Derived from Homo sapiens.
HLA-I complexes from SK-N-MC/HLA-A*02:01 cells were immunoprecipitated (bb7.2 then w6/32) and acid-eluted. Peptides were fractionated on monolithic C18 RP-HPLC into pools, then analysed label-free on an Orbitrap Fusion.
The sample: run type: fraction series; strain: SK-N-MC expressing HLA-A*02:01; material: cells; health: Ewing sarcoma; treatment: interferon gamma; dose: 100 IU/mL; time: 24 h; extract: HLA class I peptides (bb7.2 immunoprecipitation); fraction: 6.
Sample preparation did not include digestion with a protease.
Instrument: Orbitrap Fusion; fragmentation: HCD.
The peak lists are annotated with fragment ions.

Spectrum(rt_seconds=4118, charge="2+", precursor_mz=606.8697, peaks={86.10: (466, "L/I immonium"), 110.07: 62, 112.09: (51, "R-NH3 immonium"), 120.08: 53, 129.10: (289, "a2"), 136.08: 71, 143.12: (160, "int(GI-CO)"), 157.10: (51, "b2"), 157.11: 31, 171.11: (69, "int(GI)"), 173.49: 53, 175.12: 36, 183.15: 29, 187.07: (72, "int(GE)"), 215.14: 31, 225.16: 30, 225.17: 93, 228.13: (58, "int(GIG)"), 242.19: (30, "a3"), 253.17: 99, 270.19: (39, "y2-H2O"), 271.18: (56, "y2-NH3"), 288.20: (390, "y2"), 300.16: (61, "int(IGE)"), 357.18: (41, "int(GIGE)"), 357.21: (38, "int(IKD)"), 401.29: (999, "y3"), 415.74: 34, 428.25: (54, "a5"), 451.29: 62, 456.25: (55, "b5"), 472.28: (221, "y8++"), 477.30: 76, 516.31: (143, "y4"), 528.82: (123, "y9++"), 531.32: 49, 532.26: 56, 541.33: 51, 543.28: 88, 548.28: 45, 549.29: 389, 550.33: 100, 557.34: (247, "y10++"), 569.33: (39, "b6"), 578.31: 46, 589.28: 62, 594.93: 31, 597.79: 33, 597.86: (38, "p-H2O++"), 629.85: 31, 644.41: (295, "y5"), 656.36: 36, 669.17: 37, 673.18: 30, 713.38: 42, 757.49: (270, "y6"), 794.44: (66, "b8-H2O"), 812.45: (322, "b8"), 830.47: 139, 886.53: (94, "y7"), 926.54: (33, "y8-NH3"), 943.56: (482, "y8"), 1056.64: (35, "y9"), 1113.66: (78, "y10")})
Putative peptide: VGIGEIKDIRL
How sure: 0.99
Runners-up: none found
Mods: none
Molecular formula: C54H97N15O16
Calculated monoisotopic mass: 1211.7238 Da
Bonds covered: 9 of 10
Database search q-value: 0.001
Protein: Protein wntless homolog (WLS, Q5T9L3)
Measured neutral mass: 1211.725 Da